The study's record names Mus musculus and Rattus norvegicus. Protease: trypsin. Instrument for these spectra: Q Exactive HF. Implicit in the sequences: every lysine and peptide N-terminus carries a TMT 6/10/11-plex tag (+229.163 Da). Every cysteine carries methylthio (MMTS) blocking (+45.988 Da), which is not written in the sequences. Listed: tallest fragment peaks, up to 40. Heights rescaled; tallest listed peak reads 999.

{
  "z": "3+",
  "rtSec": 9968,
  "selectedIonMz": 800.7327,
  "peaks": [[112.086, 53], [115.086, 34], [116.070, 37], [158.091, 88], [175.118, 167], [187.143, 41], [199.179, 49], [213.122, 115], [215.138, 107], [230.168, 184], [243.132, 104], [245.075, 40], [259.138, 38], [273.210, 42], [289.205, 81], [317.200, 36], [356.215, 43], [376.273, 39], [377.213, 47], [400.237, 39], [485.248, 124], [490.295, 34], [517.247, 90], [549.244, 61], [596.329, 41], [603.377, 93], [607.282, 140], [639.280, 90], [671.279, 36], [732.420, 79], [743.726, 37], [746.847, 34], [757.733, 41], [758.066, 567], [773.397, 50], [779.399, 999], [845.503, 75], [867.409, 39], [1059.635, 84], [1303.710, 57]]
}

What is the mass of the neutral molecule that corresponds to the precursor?
2399.176 Da, from (m/z − 1.00728) × 3.

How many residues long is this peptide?
It contains 19 residues.

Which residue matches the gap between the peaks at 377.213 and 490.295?
Here the gap is 113.082, a match for leucine or isoleucine (L/I) with its residue mass of 113.084.

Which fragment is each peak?
* 175.118 = y1
* 377.213 = y3
* 490.295 = y4
* 603.377 = y5
* 732.420 = y6
* 845.503 = y7
* 1059.635 = y9
* 1303.710 = y11
* 317.200 = b1
* 549.244 = b8^2
* 671.279 = b10^2
* 158.091 = y1-NH3
* 259.138 = y2-NH3
* 400.237 = b2-CH4SO
* 289.205 = a1
* 779.399 = parent-CH4SO^3
* 356.215 = LIE internal
* 112.086 = R-NH3 immonium
* 230.168 = tag ion

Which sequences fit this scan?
{"SM(+15.99)RGM(+15.99)GTDEDTLIEILTTR": 0.99}

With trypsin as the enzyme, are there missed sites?
1 missed: after R3.

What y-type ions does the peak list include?
y1, y3, y4, y5, y6, y7, y9 and y11.